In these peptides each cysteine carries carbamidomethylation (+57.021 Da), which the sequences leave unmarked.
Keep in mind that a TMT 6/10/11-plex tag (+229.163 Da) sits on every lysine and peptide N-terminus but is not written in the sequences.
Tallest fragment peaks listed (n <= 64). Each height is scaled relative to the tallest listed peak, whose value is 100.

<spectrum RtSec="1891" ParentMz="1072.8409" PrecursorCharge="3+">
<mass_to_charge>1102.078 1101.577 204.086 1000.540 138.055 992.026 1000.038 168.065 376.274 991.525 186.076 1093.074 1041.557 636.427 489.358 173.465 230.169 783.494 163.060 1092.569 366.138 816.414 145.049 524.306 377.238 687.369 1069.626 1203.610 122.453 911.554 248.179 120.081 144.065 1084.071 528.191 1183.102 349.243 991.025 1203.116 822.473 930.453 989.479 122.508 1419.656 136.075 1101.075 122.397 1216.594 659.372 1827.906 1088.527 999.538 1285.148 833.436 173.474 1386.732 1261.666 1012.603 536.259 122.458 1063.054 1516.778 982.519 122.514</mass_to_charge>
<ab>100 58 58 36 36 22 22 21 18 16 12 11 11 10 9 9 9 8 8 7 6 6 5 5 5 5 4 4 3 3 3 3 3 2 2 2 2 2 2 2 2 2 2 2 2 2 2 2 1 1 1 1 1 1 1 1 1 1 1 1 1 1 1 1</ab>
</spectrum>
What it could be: {"FFYEN(HexNAc2Hex5)GTQFFIK at M+1": 0.90}
Modified residues: an N-glycan of composition HexNAc2Hex5 on N5; Formula: C139[13C]8H217N19[15N]2O58; Calculated monoisotopic mass: 3214.4885 Da; Backbone bonds with an ion: 11 of 11; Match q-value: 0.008; Source protein: 1,3-beta-glucanosyltransferase (CTHT_0068680, G0SH48); Observed mass: 3215.501 Da (M+1 peak); Residues whose order the peaks leave open: none
Identified fragments:
1102.08 → Y1^2 13C
1101.58 → Y1^2
204.09 → ox HexNAc
1000.54 → Y0^2 13C
138.06 → ox HexNAc fragment
1000.04 → Y0^2
168.07 → ox HexNAc-2H2O
376.27 → y1
186.08 → ox HexNAc-H2O
636.43 → y3
489.36 → y2
230.17 → tag ion
783.49 → y4
366.14 → ox HexHexNAc
816.41 → b4
524.31 → b2
377.24 → b1
687.37 → b3
1069.63 → y7
1203.61 → Y2^2 13C
911.55 → y5
120.08 → immonium F
144.07 → ox HexNAc fragment
528.19 → ox Hex2HexNAc
349.24 → a1
1203.12 → Y2^2
930.45 → b5
136.08 → immonium Y
659.37 → a3
1088.53 → b7
1012.60 → y6

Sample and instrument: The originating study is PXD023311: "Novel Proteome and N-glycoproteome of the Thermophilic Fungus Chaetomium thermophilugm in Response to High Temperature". Taxonomy: Thermochaetoides thermophila. Sample details: strain: CGMCC 3.17990; material: mycelium; medium: CCM medium; time: 3 days growth; temperature: 30, 50 and 55 °C mixed in one TMT set; fraction: 1. The digesting enzyme was trypsin. The mass spectrometer used was Q Exactive Plus, with HCD as the fragmentation method.